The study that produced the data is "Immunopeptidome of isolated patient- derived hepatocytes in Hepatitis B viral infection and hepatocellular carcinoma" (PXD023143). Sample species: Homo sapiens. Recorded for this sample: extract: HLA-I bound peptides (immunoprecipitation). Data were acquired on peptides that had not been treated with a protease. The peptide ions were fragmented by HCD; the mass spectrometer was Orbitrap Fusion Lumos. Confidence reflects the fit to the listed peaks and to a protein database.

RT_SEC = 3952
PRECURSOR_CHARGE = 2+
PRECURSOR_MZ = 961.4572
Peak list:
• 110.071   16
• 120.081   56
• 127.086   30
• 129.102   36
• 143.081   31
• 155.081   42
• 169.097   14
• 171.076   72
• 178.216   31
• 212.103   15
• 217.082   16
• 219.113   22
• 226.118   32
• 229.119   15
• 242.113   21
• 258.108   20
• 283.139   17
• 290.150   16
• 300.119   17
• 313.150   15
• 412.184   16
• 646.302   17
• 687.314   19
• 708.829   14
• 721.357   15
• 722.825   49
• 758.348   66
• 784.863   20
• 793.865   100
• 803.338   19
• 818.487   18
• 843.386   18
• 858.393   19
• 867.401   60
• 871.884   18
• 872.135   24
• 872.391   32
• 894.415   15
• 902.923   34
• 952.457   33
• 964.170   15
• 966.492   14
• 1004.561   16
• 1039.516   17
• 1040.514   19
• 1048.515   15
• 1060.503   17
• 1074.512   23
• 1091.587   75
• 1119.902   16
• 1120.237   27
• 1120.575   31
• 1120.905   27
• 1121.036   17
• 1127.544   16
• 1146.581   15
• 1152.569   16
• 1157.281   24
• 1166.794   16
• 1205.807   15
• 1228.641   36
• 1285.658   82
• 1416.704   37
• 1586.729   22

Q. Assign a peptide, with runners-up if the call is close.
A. {"STSETMGHSADRLAAAFAV": "very strong, 99%"}

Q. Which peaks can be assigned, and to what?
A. 110.07 is immonium H, 120.08 is immonium F, 143.08 is int. AA, 171.08 is b2-H2O+, 217.08 is int. SE, 219.11 is int. AF, 258.11 is b3-H2O+, 290.15 is int. AAF, 687.31 is b13++, 722.83 is b14++, 758.35 is b15++, 784.86 is b16-H2O++, 793.87 is b16++, 818.49 is y8+, 858.39 is b17-H2O++, 867.40 is b17++, 894.42 is b18-NH3++, 902.92 is b18++, 952.46 is precursor-H2O++, 1004.56 is y10+, 1091.59 is y11+, 1228.64 is y12+, 1285.66 is y13+, 1416.70 is y14+, 1586.73 is b16+

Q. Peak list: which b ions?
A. b13, b14, b15, b16, b17 and b18.

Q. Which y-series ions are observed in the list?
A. y8, y10, y11, y12, y13 and y14.

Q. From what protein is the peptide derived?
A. Trifunctional enzyme subunit beta, mitochondrial (HADHB, P55084), residues 218 to 236.